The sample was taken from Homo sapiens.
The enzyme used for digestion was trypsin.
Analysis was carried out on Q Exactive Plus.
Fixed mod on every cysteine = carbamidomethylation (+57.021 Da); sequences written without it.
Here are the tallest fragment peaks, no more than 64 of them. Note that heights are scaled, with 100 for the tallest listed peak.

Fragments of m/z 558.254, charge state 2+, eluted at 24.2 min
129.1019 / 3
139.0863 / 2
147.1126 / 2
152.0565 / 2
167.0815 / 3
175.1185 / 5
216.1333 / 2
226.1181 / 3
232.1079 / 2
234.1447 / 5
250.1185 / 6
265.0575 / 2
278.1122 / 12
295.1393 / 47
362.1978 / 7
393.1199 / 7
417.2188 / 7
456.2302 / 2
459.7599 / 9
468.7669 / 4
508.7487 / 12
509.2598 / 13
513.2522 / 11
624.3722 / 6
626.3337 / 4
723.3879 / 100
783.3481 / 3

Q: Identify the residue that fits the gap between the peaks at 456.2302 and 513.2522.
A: The interval measures 57.0220 and matches glycine (G), residue mass 57.0215.

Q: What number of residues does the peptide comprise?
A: Residues: 10.

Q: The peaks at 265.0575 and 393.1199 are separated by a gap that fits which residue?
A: Peak-to-peak difference 128.0624; matches glutamine (Q), residue mass 128.0586.

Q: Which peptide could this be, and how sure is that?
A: S(ph)PQPLGGSHR (0.99)

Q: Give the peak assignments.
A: b2-98 (167.08), y1 (175.12), int. PQ (226.12), b2 (265.06), b3-98 (295.14), y7^2 (362.20), b3 (393.12), y8-18^2 (417.22), y4 (456.23), prec-98^2 (509.26), y5 (513.25), y6 (626.33), y7 (723.39)

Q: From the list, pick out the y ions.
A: y1, y4, y5, y6 and y7.

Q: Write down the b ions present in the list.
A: b2 and b3.

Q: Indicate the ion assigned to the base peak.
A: m/z 723.3879: y7, the last 7 residues (PLGGSHR), charge 1+.

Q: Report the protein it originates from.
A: Linker for activation of T-cells family member 1 (LAT, O43561), residues 84 to 93.